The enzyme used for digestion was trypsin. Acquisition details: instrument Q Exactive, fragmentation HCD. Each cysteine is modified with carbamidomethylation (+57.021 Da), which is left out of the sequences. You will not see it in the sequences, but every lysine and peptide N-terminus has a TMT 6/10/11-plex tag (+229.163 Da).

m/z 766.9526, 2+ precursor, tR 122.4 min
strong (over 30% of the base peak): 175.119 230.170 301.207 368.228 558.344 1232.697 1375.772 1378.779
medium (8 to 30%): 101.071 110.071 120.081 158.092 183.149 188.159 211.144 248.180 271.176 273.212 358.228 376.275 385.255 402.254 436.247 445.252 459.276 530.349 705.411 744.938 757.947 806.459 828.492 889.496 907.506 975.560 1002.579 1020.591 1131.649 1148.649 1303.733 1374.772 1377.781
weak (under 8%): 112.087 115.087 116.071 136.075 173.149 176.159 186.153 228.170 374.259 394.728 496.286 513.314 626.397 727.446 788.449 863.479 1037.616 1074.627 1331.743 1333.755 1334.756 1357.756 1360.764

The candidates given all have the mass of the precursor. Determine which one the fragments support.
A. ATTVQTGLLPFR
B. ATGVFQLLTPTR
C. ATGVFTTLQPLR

Option C. Series b and y, matched ions: 5 for A, 11 for B and 19 for C.

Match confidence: 0.99
Annotation: y(1) +R (175.119), y(3) +PL (385.255), y(4) +Q (513.314), y(5) +L (626.397), y(6) +T (727.446), y(7) +T (828.492), y(8) +F (975.560), y(9) +V (1074.627), y(10) +G (1131.649), y(11) +T (1232.697), b(1) +A (301.207), b(2) +T (402.254), b(3) +G (459.276), b(4) +V (558.344), b(5) +F (705.411), b(6) +T (806.459), b(7) +T (907.506), b(8) +L (1020.591), b(9) +Q (1148.649), y(1)-NH3 (158.092), y(2)-NH3 (271.176), y(3)-NH3 (368.228), y(4)-NH3 (496.286), b(6)-H2O (788.449), b(7)-H2O (889.496), b(8)-H2O (1002.579), a(1) (273.212), a(2) (374.259), a(4) (530.349), prec-H2O++ (757.947), int PL-CO (183.149), int PL (211.144), Q immonium (101.071), R-NH3 immonium (112.087), F immonium (120.081), intact tag (230.170)